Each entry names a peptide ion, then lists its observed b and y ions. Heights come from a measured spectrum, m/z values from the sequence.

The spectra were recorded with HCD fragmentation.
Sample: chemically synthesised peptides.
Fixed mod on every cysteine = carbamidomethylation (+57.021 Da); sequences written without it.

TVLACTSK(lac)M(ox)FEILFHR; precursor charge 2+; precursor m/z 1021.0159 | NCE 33
175.119;100 y1
201.123;22 b2
312.178;23 y2
314.207;18 b3
385.245;13 b4
545.275;28 b5
791.896;28 b13++

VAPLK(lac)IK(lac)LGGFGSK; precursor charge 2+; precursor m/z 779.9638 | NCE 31
147.113;10 y1
171.113;57 b2
234.145;4 y2
268.166;8 b3
291.166;15 y3
381.250;3 b4
438.235;6 y4
447.787;1 b7++
489.785;2 y9++
495.256;7 y5
552.278;50 y6
581.366;12 b5
589.843;17 y10++
665.362;28 y7
694.450;2 b6
694.911;100 y12++
730.430;11 y13++
865.478;57 y8
894.566;3 b7
978.562;56 y9
1007.650;4 b8
1178.678;22 y10
1291.762;7 y11
1388.815;10 y12

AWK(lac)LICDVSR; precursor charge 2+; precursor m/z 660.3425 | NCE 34
175.119;76 y1
258.124;65 b2
262.151;23 y2
361.219;53 y3
458.240;100 b3
476.246;33 y4
571.324;12 b4
862.445;22 y7
1062.561;17 y8

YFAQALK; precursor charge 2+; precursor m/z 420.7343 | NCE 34
147.113;83 y1
260.197;48 y2
311.139;12 b2
331.234;52 y3
339.203;4 y6++
459.293;20 y4
530.330;100 y5
677.398;64 y6

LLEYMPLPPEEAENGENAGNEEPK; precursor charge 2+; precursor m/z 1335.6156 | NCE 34
227.175;32 b2
244.166;31 y2
356.218;47 b3
519.281;18 b4
650.322;12 b5
673.315;12 y6
858.395;13 y8
905.890;100 y17++
1810.773;35 y17

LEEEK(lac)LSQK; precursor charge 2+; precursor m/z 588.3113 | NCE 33
147.113;17 y1
243.134;49 b2
275.171;8 y2
338.205;2 y5++
362.203;48 y3
372.177;6 b3
402.727;1 y6++
467.248;1 y7++
475.287;28 y4
501.219;2 b4
531.769;1 y8++
675.404;26 y5
701.335;4 b5
804.446;31 y6
814.419;1 b6
901.451;1 b7
933.489;100 y7
1062.531;45 y8

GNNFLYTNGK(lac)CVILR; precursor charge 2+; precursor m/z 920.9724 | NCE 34
172.072;72 b2
175.119;82 y1
286.115;100 b3
288.203;50 y2
401.287;38 y3
433.183;52 b4
500.355;16 y4
546.267;11 b5
709.330;3 b6
720.832;6 b12++
810.378;3 b7
917.524;9 y7

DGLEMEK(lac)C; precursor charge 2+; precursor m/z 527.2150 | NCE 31
173.056;35 b2
286.140;100 b3
415.182;72 b4
469.702;15 y7++
546.223;19 b5
675.265;14 b6
875.382;9 b7

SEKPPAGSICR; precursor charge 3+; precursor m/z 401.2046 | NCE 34
175.119;100 y1
217.082;70 b2
270.145;20 b5++
335.150;49 y2
377.690;20 b8++
380.692;13 y7++
429.219;33 y8++
442.230;41 b4
448.234;22 y3
535.266;22 y4
539.282;15 b5
592.287;74 y5
663.324;31 y6
760.377;39 y7
857.430;15 y8

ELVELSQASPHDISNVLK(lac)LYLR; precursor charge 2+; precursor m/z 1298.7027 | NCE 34
175.119;33 y1
243.134;57 b2
288.203;8 y2
342.202;48 b3
451.266;27 y3
471.245;39 b4
564.350;25 y4
671.361;9 b6
764.466;11 y5
771.936;9 y12++
820.462;13 y13++
877.551;25 y6
976.619;18 y7
1090.662;17 y8
1177.694;45 y9
1290.778;54 y10
1306.627;12 b12
1405.805;41 y11
1419.711;8 b13
1542.864;18 y12
1639.917;100 y13
1726.949;48 y14
1797.986;26 y15

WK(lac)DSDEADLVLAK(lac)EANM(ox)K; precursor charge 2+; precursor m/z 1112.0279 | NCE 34
147.113;25 y1
294.148;37 y2
387.203;85 b2
408.191;62 y3
479.228;62 y4
502.230;55 b3
589.262;12 b4
608.271;69 y5
704.289;15 b5
808.387;62 y6
808.396;62 b13++
833.331;14 b6
879.424;78 y7
992.508;100 y8
1091.577;50 y9
1204.661;24 y10
1231.548;21 b10
1319.688;20 y11
1390.725;36 y12
1721.826;17 y15